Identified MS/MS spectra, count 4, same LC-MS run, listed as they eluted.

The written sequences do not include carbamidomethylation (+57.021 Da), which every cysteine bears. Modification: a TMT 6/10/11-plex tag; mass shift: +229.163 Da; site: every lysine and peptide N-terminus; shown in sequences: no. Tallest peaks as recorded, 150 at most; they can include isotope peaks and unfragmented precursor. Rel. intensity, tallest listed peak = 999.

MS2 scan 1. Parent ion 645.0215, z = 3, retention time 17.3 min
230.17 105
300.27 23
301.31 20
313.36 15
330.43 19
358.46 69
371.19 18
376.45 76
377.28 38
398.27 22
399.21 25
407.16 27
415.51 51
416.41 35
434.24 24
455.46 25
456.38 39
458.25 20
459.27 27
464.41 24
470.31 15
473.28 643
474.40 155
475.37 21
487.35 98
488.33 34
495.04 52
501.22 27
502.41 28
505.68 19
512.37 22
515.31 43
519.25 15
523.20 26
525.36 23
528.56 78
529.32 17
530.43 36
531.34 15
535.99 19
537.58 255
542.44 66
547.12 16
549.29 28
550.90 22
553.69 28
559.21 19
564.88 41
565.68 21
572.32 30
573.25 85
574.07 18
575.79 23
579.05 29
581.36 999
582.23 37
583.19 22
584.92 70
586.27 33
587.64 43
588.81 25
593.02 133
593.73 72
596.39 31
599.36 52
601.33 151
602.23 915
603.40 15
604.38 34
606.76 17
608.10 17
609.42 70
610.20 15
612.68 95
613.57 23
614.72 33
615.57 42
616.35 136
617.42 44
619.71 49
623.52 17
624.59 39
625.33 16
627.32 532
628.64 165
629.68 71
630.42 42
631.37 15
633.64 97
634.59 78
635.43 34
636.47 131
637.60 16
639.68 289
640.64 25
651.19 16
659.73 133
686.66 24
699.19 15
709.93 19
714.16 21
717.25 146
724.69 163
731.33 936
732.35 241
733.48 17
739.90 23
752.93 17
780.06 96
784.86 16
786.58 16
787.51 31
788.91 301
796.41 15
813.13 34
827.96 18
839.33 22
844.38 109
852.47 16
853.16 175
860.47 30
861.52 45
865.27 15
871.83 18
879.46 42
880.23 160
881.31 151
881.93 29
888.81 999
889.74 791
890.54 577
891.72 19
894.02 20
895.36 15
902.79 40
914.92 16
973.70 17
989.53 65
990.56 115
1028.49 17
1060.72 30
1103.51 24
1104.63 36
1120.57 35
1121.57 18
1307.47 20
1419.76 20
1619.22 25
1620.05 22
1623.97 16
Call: QEEDEENKPK
How sure: near certain
PTMs: only the fixed ones
Chemical formula: C74[13C]12H140N17[15N]3O29
Bond coverage: 8 of 9
Observed mass: 1932.043 Da
Ion assignments: 731.33 is b4, 602.23 is y6^2, 473.28 is y2, 788.91 is y9^2, 537.58 is y5^2, 732.35 is b4+i, 474.40 is y2+i, 616.35 is b3, 593.02 is y6-18^2, 659.73 is y7^2, 487.35 is b2, 989.53 is b6, 617.42 is b3+i, 488.33 is b2+i, 860.47 is b5, 459.27 is a2, 1103.51 is b7

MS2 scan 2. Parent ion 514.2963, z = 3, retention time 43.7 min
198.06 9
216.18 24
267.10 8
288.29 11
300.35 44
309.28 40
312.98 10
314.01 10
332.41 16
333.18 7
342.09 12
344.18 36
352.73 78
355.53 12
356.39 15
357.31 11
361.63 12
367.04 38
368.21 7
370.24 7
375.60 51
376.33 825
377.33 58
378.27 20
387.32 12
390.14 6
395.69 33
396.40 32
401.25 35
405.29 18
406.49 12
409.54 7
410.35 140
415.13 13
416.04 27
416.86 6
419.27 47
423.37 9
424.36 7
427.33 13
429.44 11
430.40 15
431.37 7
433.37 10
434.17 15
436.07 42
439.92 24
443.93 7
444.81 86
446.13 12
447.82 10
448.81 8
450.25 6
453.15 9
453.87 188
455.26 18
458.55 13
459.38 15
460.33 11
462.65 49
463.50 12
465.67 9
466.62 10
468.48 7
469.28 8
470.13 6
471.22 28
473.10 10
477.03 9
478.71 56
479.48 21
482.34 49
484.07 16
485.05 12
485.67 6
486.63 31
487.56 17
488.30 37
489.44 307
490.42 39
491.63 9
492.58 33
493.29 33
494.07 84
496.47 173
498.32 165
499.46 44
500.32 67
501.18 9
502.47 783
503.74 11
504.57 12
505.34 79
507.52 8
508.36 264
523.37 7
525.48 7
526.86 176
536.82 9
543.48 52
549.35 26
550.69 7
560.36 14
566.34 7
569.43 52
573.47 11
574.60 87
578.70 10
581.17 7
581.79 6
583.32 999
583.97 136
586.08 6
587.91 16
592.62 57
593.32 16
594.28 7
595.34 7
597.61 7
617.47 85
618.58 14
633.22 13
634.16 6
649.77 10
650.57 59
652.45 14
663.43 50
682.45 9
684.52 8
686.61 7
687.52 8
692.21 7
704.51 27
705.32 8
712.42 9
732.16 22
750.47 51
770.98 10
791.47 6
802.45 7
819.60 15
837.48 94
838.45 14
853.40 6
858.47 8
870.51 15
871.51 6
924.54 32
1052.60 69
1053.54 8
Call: GYVNSSSQIK
How sure: near certain
PTMs: only the fixed ones
Chemical formula: C62[13C]8H115N15[15N]2O21
Bond coverage: 7 of 9
Observed mass: 1539.867 Da
Ion assignments: 583.32 is b9^2, 376.33 is y1, 489.44 is y2, 508.36 is parent-18^3, 453.87 is b7-18^2, 526.86 is b8^2, 410.35 is b6-18^2, 837.48 is b6, 574.60 is b9-18^2, 617.47 is y3, 352.73 is y4^2, 1052.60 is b8, 377.33 is y1+i, 750.47 is b5, 663.43 is b4, 419.27 is b6^2, 309.28 is y3^2, 490.42 is y2+i, 396.40 is y5^2, 924.54 is b7, 704.51 is y4, 549.35 is b3, 439.92 is y6^2, 618.58 is y3+i, 838.45 is b6+i, 1053.54 is b8+i, 705.32 is y4+i

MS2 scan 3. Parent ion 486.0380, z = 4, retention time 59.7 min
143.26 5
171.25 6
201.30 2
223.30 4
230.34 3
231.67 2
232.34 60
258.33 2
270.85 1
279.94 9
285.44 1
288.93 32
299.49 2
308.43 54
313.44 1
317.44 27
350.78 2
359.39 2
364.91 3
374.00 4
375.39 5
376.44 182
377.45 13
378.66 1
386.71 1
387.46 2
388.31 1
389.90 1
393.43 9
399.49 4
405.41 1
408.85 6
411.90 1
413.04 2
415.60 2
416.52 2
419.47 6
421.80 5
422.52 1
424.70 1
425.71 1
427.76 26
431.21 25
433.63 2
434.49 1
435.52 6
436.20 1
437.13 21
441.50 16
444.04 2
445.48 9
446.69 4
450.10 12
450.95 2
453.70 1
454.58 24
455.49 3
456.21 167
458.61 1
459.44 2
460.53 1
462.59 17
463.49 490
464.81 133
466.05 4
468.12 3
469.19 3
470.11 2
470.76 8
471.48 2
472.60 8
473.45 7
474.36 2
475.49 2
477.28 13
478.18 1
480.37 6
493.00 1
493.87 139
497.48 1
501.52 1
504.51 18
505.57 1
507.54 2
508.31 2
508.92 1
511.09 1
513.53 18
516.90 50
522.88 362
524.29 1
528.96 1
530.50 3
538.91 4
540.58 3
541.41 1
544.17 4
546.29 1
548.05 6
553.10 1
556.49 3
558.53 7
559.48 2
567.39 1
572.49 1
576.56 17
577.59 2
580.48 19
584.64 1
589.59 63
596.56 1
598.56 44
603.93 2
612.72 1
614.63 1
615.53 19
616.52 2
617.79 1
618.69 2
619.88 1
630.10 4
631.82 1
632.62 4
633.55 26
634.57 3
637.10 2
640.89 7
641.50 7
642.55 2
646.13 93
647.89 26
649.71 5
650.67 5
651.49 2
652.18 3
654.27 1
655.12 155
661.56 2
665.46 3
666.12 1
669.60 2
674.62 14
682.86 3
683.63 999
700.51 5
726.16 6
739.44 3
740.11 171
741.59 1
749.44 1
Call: VYAHHAVSTLGISK
How sure: near certain
PTMs: only the fixed ones
Chemical formula: C83[13C]8H147N21[15N]2O23
Bond coverage: 5 of 13
Observed mass: 1940.123 Da
Ion assignments: 683.63 is b11^2, 463.49 is y2, 522.88 is b13^3, 376.44 is y1, 740.11 is b12^2, 456.21 is b11^3, 655.12 is b10^2, 493.87 is b12^3, 646.13 is b10-18^2, 589.59 is b9-18^2, 232.34 is y2^2, 598.56 is b9^2, 288.93 is y3^2, 317.44 is y4^2, 633.55 is y4, 377.45 is y1+i, 634.57 is y4+i

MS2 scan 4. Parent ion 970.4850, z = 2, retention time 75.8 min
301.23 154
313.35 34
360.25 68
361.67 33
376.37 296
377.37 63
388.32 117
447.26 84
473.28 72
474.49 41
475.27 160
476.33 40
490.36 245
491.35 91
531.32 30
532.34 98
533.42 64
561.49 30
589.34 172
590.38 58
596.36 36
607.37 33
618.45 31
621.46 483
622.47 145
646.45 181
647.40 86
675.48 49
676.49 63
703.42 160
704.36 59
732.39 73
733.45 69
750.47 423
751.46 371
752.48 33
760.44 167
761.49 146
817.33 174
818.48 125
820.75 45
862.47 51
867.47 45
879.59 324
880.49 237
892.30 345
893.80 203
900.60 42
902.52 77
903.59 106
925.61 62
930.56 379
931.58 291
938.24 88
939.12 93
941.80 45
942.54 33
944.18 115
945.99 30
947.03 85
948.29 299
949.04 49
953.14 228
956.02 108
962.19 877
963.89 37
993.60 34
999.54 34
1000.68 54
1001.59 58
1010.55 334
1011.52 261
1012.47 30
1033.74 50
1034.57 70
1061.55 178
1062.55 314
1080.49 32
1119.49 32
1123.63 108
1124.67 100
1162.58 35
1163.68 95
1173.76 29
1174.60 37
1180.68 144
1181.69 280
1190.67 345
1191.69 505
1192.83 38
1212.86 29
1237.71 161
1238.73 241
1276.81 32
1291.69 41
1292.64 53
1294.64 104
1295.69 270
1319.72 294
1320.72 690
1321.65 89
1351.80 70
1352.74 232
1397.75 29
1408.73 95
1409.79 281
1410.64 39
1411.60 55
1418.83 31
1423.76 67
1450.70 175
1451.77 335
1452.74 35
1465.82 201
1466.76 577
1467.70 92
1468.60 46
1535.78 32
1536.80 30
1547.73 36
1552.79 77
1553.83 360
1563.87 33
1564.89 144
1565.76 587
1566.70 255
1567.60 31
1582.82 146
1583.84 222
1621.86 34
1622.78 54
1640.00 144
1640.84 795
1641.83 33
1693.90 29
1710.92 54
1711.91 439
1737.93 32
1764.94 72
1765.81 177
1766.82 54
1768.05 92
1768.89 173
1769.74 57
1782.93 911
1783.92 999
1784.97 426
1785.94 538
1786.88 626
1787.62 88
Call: ASSGGGGGGLMEEMNK
How sure: near certain
PTMs: only the fixed ones
Chemical formula: C73[13C]8H136N20[15N]2O28S2
Bond coverage: 15 of 15
Observed mass: 1938.955 Da
Ion assignments: 621.46 is y3, 750.47 is y4, 930.56 is b10, 1190.67 is b12, 1010.55 is y6, 879.59 is y5, 376.37 is y1, 1319.72 is b13, 1011.52 is y6+i, 490.36 is y2, 1465.82 is y13, 646.45 is b6, 1061.55 is b11, 1450.70 is b14, 589.34 is b5, 760.44 is b8, 1237.71 is y9, 475.27 is b3, 703.42 is b7, 301.23 is b1, 622.47 is y3+i, 1180.68 is y8, 1564.89 is b15, 388.32 is b2, 1123.63 is y7, 1294.64 is y10, 532.34 is b4, 1163.68 is y8-17, 1408.73 is y12, 491.35 is y2+i, 647.40 is b6+i, 447.26 is a3, 1552.79 is y14, 902.52 is a10, 473.28 is y2-17, 1351.80 is y11, 360.25 is a2, 676.49 is y11^2, 377.37 is y1+i, 704.36 is b7+i, 590.38 is b5+i, 1622.78 is y15-17, 862.47 is y5-17, 675.48 is a7, 1291.69 is a13, 476.33 is b3+i, 1547.73 is b15-17, 1621.86 is y15-18, 993.60 is y6-17, 1535.78 is y14-17, 618.45 is a6, 561.49 is a5

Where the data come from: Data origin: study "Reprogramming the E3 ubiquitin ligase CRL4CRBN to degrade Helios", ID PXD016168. The sample was prepared from Homo sapiens. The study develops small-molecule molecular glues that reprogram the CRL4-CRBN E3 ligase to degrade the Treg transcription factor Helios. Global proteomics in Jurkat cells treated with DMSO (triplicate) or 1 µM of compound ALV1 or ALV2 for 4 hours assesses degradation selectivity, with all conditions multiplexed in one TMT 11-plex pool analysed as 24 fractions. Recorded for this sample: run type: fraction series; strain: Jurkat; material: cells; health: T-cell acute lymphoblastic leukemia cell line; time: 4 hours; tmt channels: vehicle (DMSO) x3, ALV1 1 µM, ALV2 1 µM; fraction: 21. Protease: trypsin. How were the spectra acquired? On Orbitrap Fusion Lumos, using CID. MS2 resolution: low (0.5 m/z tolerance).